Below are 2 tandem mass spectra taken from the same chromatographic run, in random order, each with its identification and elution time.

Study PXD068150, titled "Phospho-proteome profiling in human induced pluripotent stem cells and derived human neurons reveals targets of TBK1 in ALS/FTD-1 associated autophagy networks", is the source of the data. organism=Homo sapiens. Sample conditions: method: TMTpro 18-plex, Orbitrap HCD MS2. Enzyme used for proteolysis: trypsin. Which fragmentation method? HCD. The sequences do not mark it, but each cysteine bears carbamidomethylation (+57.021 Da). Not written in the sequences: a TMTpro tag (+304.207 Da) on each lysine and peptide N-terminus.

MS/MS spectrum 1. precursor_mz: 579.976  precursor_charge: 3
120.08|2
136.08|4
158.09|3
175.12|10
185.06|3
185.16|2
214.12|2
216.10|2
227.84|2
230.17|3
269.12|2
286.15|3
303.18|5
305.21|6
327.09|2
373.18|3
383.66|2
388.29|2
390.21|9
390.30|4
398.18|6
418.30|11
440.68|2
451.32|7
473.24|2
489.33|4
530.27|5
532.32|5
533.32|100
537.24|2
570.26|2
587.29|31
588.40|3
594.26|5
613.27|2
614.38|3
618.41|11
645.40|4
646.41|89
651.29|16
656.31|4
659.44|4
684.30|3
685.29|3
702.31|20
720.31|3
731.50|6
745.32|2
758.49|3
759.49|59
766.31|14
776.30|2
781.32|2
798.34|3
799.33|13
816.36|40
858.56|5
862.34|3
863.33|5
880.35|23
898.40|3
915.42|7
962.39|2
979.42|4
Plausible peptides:
* IDILVNN[+0.9840]GGM[+15.9949]SQR (99%)
Peak annotations: 175.12 y1, 303.18 y2, 390.21 y3, 537.24 y4, 269.12 y4++, 594.26 y5, 651.29 y6, 766.31 y7, 383.66 y7++, 880.35 y8, 440.68 y8++, 979.42 y9, 418.30 b1, 533.32 b2, 646.41 b3, 759.49 b4, 858.56 b5, 158.09 y1-NH3, 286.15 y2-NH3, 373.18 y3-NH3, 473.24 y4-CH4SO, 530.27 y5-CH4SO, 587.29 y6-CH4SO, 702.31 y7-CH4SO, 816.36 y8-CH4SO, 862.34 y8-H2O, 863.33 y8-NH3, 915.42 y9-CH4SO, 962.39 y9-NH3, 390.30 a1, 618.41 a3, 731.50 a4, 214.12 internal-VN, 216.10 internal-SQ, 305.21 intact tag
RT (min): 152.5

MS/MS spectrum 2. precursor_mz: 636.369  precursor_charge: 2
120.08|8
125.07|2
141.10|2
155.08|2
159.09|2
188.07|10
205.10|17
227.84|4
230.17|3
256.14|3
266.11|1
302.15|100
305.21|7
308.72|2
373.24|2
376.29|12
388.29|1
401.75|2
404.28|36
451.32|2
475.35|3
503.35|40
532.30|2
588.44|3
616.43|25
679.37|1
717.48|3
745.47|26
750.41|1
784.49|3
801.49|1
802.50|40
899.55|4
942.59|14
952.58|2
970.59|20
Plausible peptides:
* VVLEGPAPW (99%)
Peak annotations: 205.10 y1, 302.15 y2, 404.28 b1, 503.35 b2, 616.43 b3, 745.47 b4, 802.50 b5, 899.55 b6, 970.59 b7, 784.49 b5-H2O, 952.58 b7-H2O, 376.29 a1, 475.35 a2, 588.44 a3, 717.48 a4, 942.59 a7, 155.08 internal-GP, 159.09 imm W, 305.21 intact tag
RT (min): 198.5